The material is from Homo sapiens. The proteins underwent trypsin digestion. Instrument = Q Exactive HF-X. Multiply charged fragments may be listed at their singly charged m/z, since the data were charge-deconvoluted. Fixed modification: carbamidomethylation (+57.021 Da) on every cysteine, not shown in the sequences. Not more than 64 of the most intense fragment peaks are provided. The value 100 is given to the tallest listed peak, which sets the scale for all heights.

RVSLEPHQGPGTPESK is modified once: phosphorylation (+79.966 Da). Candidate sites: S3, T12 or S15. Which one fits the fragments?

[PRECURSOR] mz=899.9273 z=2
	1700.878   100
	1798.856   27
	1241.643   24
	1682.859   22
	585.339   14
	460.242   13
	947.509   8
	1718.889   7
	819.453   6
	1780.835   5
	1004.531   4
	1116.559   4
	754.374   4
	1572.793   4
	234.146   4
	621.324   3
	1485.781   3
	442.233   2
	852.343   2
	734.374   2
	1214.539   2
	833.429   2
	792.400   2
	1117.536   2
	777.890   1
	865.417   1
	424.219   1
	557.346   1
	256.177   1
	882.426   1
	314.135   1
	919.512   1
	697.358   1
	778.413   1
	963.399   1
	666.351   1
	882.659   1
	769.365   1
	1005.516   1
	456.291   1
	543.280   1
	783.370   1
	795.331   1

The modification is on T12: RVSLEPHQGPGT(+79.97)PESK. Putting the modification on T12 matches y2 at 234.146, y4 at 460.242 and b14 2+ at 783.370; putting it on S15 does not. A modification at T12 accounts for b5 at 585.339, b7 at 819.453 and b8 at 947.509, whereas one at S3 does not.

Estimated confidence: confident
Fragment matches: y2 at 234.146, b2 at 256.177, int(PES) at 314.135, y4-H2O at 442.233, b4 at 456.291, y4 at 460.242, y5-H3PO4 at 543.280, a5 at 557.346, b5 at 585.339, b12-H3PO4 2+ at 621.324, y7-H3PO4 at 697.358, b14-H3PO4 2+ at 734.374, y8-H3PO4 at 754.374, b15-H3PO4 2+ at 777.890, b14 2+ at 783.370, y7 at 795.331, b7 at 819.453, y8 at 852.343, y9-H3PO4 at 882.426, a8 at 919.512, b8 at 947.509, y9-NH3 at 963.399, b9 at 1004.531, y11-H3PO4 at 1116.559, y11 at 1214.539, b12-H3PO4 at 1241.643, parent at 1798.856